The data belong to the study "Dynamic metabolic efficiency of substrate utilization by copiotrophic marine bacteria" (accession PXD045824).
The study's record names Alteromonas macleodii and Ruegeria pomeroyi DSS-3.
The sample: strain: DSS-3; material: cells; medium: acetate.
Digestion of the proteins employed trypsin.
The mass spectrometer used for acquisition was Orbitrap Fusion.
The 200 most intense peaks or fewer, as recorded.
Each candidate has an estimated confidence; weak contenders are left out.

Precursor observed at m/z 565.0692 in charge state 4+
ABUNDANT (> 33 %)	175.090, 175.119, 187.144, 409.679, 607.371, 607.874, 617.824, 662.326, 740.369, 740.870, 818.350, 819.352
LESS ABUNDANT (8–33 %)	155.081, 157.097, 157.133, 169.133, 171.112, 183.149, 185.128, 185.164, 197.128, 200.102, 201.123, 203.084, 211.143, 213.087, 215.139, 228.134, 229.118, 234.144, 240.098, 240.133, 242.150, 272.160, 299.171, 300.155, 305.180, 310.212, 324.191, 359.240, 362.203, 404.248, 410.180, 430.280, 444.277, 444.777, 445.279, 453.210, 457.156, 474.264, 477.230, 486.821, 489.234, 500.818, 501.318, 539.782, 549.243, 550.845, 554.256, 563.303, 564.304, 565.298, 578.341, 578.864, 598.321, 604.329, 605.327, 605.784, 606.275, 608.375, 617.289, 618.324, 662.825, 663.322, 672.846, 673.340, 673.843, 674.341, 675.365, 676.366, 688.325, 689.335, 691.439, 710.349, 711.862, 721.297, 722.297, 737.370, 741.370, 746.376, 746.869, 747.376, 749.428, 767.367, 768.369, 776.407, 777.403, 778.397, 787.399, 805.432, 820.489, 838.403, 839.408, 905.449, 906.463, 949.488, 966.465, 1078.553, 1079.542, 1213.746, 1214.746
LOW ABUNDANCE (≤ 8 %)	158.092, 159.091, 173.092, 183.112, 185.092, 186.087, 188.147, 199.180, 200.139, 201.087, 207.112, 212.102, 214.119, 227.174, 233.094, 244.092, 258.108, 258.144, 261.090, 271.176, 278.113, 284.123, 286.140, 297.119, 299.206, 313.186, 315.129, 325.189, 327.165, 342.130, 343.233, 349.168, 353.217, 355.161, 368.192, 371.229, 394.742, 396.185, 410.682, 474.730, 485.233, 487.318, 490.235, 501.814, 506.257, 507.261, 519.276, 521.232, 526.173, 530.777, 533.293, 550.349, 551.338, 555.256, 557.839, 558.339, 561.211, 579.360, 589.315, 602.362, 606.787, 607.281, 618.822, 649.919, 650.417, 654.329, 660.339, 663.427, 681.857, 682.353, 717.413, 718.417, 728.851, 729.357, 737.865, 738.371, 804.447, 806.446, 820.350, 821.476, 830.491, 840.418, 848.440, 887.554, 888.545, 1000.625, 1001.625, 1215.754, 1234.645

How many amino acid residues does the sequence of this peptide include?
22 residues.

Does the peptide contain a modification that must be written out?
No reportable modification.

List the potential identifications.
1) KAGLAHIPVIVGGIIPDEDSQK | very high

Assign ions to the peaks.
y7 = 818.350 | y7 2+ = 409.679 | y7 M+1 = 819.352 | b13 2+ = 607.371 | b13 2+ M+1 = 607.874 | y5 = 606.275 | b9 2+ = 444.277 | b7 = 691.439 | y7 2+ M+1 = 410.180 | b10 2+ = 500.818 | b13 = 1213.746 | y6 = 721.297 | b9 2+ M+1 = 444.777 | int PDED = 457.156 | int AGL = 242.150 | b13 M+1 = 1214.746 | b10 2+ M+1 = 501.318 | y3 = 362.203 | b13 2+ M+2 = 608.375 | b12 2+ = 578.864 | int IPV = 310.212 | y4 = 477.230 | b6 = 578.341 | b9 2+ M+2 = 445.279 | b3-NH3 = 240.133 | y6 M+1 = 722.297 | b11 2+ M+1 = 550.845 | int GGI = 228.134 | y7 M+2 = 820.350 | b12 2+ M+1 = 579.360 | b11 2+ = 550.349 | b10 = 1000.625 | y2-NH3 = 258.144 | int PDE = 342.130 | b17 3+ = 551.338 | b9 = 887.554 | b13 M+2 = 1215.754 | int VGG = 214.119 | b2-NH3 = 183.112 | b8 2+ = 394.742 | y3-NH3 2+ = 173.092 | y7 2+ M+2 = 410.682 | y5 M+1 = 607.281 | int AGLA = 313.186 | b4-NH3 = 353.217 | b2 = 200.139 | b10 M+1 = 1001.625 | a7 = 663.427

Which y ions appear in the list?
y3, y4, y5, y6 and y7.

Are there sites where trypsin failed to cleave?
Missed sites: 1, after K1.

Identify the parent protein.
Methylmalonyl-CoA mutase (SPO0368, Q5LXF8, Ruegeria pomeroyi), residues 609 to 630.

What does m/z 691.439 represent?
m/z 691.439 = b7; the first 7 residues (KAGLAHI), charge 1+.